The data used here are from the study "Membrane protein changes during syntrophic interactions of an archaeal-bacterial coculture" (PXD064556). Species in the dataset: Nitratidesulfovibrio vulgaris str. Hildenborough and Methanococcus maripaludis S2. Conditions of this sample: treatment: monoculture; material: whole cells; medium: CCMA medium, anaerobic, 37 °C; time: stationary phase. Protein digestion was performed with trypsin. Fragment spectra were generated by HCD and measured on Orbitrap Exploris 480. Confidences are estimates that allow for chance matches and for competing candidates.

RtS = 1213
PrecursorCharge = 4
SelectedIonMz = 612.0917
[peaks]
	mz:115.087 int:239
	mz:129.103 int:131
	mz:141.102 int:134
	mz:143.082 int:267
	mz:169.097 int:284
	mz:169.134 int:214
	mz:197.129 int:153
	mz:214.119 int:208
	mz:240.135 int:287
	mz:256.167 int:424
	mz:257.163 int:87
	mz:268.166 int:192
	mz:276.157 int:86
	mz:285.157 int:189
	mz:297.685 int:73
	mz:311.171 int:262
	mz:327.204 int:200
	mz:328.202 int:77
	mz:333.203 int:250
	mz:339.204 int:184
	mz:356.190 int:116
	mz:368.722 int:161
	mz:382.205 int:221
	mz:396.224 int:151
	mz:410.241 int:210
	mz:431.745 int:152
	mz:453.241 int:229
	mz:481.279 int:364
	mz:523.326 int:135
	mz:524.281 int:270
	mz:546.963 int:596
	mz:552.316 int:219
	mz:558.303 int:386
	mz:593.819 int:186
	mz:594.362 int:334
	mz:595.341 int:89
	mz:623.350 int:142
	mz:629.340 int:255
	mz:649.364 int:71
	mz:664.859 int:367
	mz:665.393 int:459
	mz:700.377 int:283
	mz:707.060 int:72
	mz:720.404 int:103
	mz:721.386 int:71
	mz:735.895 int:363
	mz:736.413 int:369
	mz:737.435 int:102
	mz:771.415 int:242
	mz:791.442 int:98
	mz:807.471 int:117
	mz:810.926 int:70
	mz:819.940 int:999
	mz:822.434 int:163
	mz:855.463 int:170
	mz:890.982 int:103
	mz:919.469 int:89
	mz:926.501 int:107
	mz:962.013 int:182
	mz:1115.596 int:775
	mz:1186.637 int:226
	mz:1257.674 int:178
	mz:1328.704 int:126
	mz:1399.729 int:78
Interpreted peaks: [(276.16, "y2 +EK"), (919.47, "y7"), (1115.60, "y9 +PV"), (558.30, "y9 2+"), (1186.64, "y10 +A"), (593.82, "y10 2+"), (1257.67, "y11 +A"), (629.34, "y11 2+"), (1328.70, "y12 +A"), (664.86, "y12 2+"), (700.38, "y13 2+ +A"), (735.90, "y14 2+ +A"), (771.42, "y15 2+ +A"), (819.94, "y16 2+ +P"), (546.96, "y16 3+"), (855.46, "y17 2+ +A"), (890.98, "y18 2+ +A"), (926.50, "y19 2+ +A"), (962.01, "y20 2+ +A"), (707.06, "y22 3+ +PV"), (143.08, "b2 +AA"), (256.17, "b3 +I"), (327.20, "b4 +A"), (523.33, "b6 +PV"), (594.36, "b7 +A"), (665.39, "b8 +A"), (807.47, "b10 +AA"), (129.10, "y1-H2O"), (810.93, "y16-H2O 2+"), (115.09, "a2"), (141.10, "AP-CO internal"), (169.10, "AP internal"), (169.13, "PV-CO internal"), (197.13, "PV internal"), (214.12, "AAA internal"), (240.14, "AAP internal"), (268.17, "APV internal"), (285.16, "AAAA internal"), (311.17, "AAAP internal"), (339.20, "APVA internal"), (410.24, "PVAAA internal"), (481.28, "PVAAAA internal")]
Proposed sequence: AAIAPVAAAAPAAAAAAPVEEKKEEK
Assignment confidence: high
Chemical formula: C108H181N29O35 | Calculated monoisotopic mass: 2444.3275 Da | Precursor mass error: +4.2 ppm | Share of listed intensity explained: 77% | Cleavages seen: 17 of 25 | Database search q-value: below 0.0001 | Protein match: Large ribosomal subunit protein P1 (P1, Q6M0L2) | Protein positions: 57-82 | Protein's organism: Methanococcus maripaludis | Neutral mass: 2444.338 Da